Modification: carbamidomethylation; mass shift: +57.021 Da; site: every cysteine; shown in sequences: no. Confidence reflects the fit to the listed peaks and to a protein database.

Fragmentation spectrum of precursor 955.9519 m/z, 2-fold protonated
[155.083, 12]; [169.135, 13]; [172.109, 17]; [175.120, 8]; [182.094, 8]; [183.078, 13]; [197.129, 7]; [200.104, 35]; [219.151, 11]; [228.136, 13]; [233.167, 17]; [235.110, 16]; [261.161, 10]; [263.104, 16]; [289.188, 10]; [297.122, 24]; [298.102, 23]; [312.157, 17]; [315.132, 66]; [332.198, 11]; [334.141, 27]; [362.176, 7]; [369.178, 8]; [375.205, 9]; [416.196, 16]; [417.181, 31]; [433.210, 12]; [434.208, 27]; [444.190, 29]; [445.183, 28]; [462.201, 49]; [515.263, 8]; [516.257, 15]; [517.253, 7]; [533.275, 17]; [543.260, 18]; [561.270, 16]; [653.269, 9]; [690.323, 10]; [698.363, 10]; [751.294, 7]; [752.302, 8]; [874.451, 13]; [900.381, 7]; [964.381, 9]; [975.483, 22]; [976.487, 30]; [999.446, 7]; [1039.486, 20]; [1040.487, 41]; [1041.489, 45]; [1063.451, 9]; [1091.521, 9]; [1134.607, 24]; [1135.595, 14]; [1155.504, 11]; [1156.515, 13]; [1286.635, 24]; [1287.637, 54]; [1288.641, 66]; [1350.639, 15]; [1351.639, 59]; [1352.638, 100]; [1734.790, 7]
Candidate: QADFVPVDPEDM(+15.99)YVAAK, high, 90%
Mods: oxidation on M12
Monoisotopic mass: 1909.8768 Da
Precursor error: +6.5 ppm
Share of listed intensity explained: 38%
Organism: Bombyx mori
Order taken from the database: Q1-A2, P6-D8, P9-D11, M12-V14, A15-K17
Fragment matches: 172.109 a(2), 182.094 b(2)-H2O, 183.078 b(2)-NH3, 200.104 b(2), 289.188 y(3), 297.122 b(3)-H2O, 298.102 b(3)-NH3, 312.157 internal PVD, 315.132 b(3), 334.141 internal ADF, 362.176 internal DFV, 433.210 internal ADFV, 434.208 a(4), 444.190 b(4)-H2O, 462.201 b(4), 533.275 a(5), 543.260 b(5)-H2O, 561.270 b(5), 698.363 y(6), 975.483 y(9)-CH4SO, 1039.486 y(9), 1286.635 y(12)-CH4SO, 1350.639 y(12)

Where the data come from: The sample is from Bombyx mori. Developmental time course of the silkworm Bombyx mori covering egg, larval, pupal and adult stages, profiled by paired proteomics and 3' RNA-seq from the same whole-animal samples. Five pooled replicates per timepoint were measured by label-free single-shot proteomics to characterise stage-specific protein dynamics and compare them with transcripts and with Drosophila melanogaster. Sample conditions: material: whole animal; time: egg, freshly laid (white); stage: egg. Proteolysis: trypsin. Acquisition details: instrument Orbitrap Exploris 480, fragmentation HCD.